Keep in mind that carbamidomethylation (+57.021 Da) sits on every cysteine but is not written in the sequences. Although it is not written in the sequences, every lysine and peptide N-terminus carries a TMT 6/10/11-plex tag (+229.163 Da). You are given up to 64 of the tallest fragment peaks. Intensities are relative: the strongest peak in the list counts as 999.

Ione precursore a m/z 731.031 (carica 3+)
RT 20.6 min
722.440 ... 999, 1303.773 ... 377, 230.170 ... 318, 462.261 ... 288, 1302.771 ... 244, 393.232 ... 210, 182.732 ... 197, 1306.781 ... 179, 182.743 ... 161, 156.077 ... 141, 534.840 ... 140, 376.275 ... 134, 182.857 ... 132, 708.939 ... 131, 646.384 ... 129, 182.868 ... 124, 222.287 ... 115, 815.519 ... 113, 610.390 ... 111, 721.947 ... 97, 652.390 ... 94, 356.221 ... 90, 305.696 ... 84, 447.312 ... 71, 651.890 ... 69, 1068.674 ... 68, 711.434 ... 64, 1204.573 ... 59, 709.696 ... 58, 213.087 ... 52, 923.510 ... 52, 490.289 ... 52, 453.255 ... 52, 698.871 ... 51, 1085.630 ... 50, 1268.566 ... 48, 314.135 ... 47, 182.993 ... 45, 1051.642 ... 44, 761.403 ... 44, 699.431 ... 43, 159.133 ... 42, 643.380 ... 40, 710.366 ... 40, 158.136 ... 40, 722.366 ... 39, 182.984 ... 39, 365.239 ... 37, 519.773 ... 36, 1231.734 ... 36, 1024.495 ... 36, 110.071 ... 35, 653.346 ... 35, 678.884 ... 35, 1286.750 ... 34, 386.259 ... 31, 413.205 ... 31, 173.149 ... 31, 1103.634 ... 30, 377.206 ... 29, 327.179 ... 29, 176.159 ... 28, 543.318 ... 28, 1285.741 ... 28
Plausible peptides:
1. M[+15.9949]IYGDQAEDPDTPKH | firm
Modified residues: oxidation on M1 | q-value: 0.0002 | Protein match: RsbT co-antagonist protein RsbRD N-terminal domain-containing protein (DQK91_17330, A0A6P1ZC14) | Precursor neutral mass: 2190.071 Da | Order taken from the database: D5-A7, P10-D11, P13-K14
Explained peaks: 110.071 imm. H, 156.077 y(1), 230.170 cleaved tag, 305.696 y(3)++, 356.221 y(4)++, 377.206 b(1), 453.255 y(6)-H2O++, 462.261 y(6)++, 490.289 b(2), 519.773 y(7)++, 610.390 y(3), 653.346 b(3), 709.696 parent-CH4SO+++, 710.366 b(4), 711.434 y(4), 761.403 b(5)-CH4SO, 923.510 y(6), 1024.495 b(7), 1204.573 b(9)-CH4SO, 1268.566 b(9)

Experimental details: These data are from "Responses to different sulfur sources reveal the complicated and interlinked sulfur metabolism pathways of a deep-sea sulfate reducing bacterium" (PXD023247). The sample comes from Oceanidesulfovibrio marinus. Cells lysed by sonication in 8 M urea; reduced, alkylated, trypsin digested; TMT labelled, pooled; high-pH reverse-phase fractionation; nanoLC-MS/MS on Q Exactive Plus, NSI positive mode, data-dependent acquisition. Peptides were generated by digestion with trypsin. Measured on Q Exactive Plus (HCD).